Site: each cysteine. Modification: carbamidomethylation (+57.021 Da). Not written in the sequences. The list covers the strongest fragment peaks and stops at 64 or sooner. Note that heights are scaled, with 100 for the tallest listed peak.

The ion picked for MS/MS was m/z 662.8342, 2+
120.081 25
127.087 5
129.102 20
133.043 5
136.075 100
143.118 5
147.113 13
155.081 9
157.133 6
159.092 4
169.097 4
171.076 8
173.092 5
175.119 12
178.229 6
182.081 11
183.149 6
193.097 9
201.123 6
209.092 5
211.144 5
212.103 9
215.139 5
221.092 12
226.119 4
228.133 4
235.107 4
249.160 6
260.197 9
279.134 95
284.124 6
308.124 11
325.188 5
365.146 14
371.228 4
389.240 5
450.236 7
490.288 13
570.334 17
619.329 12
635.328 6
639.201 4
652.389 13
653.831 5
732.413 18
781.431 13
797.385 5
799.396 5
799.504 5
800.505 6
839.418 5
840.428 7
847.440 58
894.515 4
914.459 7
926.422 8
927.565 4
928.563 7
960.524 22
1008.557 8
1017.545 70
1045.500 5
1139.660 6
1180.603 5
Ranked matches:
  SGYGLDLETELK: almost certain
Error: -1.5 ppm
Intensity explained: 49%
Bonds covered: 10 of 11
Source protein: Probable imidazolonepropionase (AMDHD1, Q96NU7)
Protein positions: 157-168
Species: Homo sapiens
Order not fixed by the main ion series: S1-G2
What each peak is:
y(1)-H2O 129.102
immonium Y 136.075
y(1) 147.113
internal GY-CO 193.097
internal GY 221.092
y(2) 260.197
b(3) 308.124
b(4) 365.146
y(3)-H2O 371.228
y(3) 389.240
y(4) 490.288
y(5) 619.329
precursor-H2O²⁺ 653.831
y(6) 732.413
y(7) 847.440
y(8) 960.524
y(9) 1017.545
y(10) 1180.603

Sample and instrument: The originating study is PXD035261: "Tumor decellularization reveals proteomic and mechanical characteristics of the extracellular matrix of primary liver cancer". Biological source: Homo sapiens. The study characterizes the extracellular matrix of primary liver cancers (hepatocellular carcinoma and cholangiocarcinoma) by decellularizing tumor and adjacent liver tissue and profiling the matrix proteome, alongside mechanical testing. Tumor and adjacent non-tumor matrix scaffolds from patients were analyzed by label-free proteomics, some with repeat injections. Proteolysis: trypsin. Fragmentation by HCD; spectra measured on Orbitrap Fusion Lumos.